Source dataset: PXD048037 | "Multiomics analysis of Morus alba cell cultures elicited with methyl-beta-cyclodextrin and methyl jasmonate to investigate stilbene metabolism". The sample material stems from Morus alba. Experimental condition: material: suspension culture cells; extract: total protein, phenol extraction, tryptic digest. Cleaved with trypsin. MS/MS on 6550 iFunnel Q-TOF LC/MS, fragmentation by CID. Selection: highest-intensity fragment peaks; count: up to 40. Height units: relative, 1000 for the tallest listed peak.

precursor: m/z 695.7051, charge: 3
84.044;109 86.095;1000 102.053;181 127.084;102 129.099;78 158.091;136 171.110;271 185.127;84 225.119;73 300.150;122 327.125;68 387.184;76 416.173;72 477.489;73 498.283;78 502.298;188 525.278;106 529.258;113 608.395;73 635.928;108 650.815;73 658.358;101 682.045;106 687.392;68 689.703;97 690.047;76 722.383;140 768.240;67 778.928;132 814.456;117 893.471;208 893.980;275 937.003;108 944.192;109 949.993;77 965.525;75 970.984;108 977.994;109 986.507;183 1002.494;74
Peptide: LGESAAIEALKEWGQPK(+43.01)SK - very low, 30% / LGESAAIEAIKEWGQPK(+43.01)SK - very low, 30% / LGESAAIEALKEWGQPKSK(+43.01) - very low, 25%
Precursor neutral mass: 2084.093 Da
Fragment matches for the leading candidate: y4 (502.298), y6 (687.392), y8 (1002.494), y12++ (722.383), y13++ (778.928), y14++ (814.456), y16++ (893.471), y18++ (986.507), b2 (171.110), b3 (300.150), b4 (387.184), b6 (529.258), y18-NH3++ (977.994), p-H2O+++ (689.703), internal-AI (185.127), Imm-E-H2O (84.044), Imm-L/I (86.095), y16++ isotope (893.980)